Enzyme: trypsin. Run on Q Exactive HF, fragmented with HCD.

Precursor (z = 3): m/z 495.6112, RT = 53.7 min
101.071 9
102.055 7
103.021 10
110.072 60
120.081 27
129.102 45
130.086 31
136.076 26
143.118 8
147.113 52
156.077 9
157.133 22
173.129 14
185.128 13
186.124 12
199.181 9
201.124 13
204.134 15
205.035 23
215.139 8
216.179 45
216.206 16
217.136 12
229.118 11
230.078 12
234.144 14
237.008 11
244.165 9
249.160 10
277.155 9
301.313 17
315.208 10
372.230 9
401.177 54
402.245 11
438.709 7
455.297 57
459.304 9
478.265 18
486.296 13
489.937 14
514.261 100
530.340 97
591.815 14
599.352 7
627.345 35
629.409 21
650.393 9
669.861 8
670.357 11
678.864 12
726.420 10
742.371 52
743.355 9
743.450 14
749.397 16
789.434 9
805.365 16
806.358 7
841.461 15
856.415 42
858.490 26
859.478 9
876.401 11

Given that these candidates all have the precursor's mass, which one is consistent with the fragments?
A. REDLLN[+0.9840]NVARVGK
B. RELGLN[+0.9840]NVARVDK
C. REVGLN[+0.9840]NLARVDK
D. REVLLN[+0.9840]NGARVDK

A
Matched b and y ion counts: 15 for A, 2 for B, 3 for C and 3 for D.

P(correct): 0.99
Marked peaks: imm(E) (102.055), y1-18 (129.102), y1-17 (130.086), y1 (147.113), y2-18 (186.124), internal DL-28 (201.124), y2 (204.134), internal DL (229.118), internal N[+0.9840]N (230.078), y6^2 (315.208), y7^2 (372.230), b3 (401.177), y4 (459.304), parent-17^3 (489.937), b4 (514.261), y5 (530.340), b10^2 (591.815), a5 (599.352), b5 (627.345), y6 (629.409), b12^2 (669.861), b12^2 M+1 (670.357), y7-17 (726.420), b6 (742.371), y7 (743.450), b7 (856.415)